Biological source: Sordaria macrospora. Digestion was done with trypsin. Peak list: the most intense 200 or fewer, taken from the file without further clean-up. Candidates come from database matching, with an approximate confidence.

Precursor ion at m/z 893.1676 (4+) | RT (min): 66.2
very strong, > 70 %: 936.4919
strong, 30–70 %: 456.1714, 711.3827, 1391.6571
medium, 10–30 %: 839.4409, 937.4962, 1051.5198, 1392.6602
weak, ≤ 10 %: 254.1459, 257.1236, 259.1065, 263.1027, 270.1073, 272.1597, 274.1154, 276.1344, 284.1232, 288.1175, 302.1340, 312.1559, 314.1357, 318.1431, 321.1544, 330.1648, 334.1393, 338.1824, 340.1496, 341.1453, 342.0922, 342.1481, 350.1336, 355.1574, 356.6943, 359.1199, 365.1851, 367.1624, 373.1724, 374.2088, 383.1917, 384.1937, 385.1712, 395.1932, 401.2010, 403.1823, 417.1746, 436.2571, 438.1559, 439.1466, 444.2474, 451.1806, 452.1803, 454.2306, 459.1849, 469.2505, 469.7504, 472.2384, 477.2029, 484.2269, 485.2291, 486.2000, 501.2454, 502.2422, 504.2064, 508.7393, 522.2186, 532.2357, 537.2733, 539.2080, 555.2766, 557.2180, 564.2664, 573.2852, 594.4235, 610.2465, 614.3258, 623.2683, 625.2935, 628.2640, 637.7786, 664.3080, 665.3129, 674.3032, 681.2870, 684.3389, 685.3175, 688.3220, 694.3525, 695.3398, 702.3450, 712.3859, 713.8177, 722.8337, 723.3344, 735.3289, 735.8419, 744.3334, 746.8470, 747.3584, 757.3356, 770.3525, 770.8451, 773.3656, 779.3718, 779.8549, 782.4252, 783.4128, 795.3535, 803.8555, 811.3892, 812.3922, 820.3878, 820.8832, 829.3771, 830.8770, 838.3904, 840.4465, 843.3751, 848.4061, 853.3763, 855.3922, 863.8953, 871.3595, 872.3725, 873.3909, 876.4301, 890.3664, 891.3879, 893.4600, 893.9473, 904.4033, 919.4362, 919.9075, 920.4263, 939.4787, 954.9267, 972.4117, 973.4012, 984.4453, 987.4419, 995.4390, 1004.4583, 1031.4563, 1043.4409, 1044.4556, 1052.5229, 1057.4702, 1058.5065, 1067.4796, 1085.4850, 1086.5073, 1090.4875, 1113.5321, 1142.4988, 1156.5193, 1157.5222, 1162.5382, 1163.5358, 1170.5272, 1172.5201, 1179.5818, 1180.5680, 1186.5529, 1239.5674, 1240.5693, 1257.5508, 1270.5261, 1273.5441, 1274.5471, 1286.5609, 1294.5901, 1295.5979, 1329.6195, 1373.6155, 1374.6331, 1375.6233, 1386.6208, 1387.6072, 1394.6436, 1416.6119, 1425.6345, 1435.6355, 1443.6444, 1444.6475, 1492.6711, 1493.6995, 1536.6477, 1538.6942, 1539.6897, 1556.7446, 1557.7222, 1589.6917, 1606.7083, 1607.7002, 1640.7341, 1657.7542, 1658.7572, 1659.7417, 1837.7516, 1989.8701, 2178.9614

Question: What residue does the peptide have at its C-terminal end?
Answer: R, arginine.

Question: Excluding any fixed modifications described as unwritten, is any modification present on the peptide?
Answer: Negative.

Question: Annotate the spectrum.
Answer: 254.15 (b3-18), 257.12 (internal-QQ), 263.10 (internal-FD), 270.11 (internal-DPG), 272.16 (b3), 276.13 (internal-FQ), 284.12 (internal-TEA-18), 288.12 (internal-DAT), 302.13 (internal-TEA), 312.16 (internal-VTE-18), 314.14 (internal-TPD), 321.15 (y2-17), 330.16 (internal-VTE), 334.14 (internal-FDA), 338.18 (y2), 341.15 (internal-PDQ), 342.15 (internal-PDQ+i), 350.13 (internal-SFD), 359.12 (internal-DQD), 374.21 (internal-PIY), 383.19 (b4-18), 384.19 (b4-18+i), 385.17 (internal-DATP), 401.20 (b4), 403.18 (internal-TEAT), 436.26 (internal-PGAPI), 444.25 (a5), 451.18 (internal-TSFD), 452.18 (internal-TSFD+i), 454.23 (b5-18), 456.17 (internal-PDQD), 472.24 (b5), 501.25 (y3), 537.27 (internal-PIYY), 555.28 (b6-18), 573.29 (b6), 610.25 (internal-PDQDPG), 614.33 (y4), 694.35 (y5-17), 702.35 (b7-18), 711.38 (y5), 712.39 (y5+i), 713.82 (b14-17(2+)), 746.85 (y13(2+)), 770.35 (b15-17(2+)), 773.37 (y14-18(2+)), 782.43 (y6), 820.39 (b16-18(2+)), 820.88 (b16-17(2+)), 830.88 (y15-18(2+)), 839.44 (y7), 840.45 (y7+i), 848.41 (b8), 863.90 (b17-18(2+)), 904.40 (y16-18(2+)), 936.49 (y8), 937.50 (y8+i), 995.44 (b19-17(2+)), 1051.52 (y9), 1052.52 (y9+i), 1113.53 (b10), 1162.54 (y10-17), 1163.54 (y10-17+i), 1179.58 (y10), 1294.59 (y11), 1295.60 (y11+i), 1374.63 (y12-17), 1391.66 (y12), 1392.66 (y12+i), 1425.63 (y26(2+)), 1443.64 (b14), 1444.65 (b14+i), 1556.74 (b15), 1640.73 (b16-17), 1657.75 (b16), 1658.76 (b16+i), 1989.87 (b19-17), 2178.96 (b21)

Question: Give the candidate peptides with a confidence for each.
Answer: AVTEATFQQHGGTDLTSFDATPDQDPGAPIYYR
Posterior probability: 99%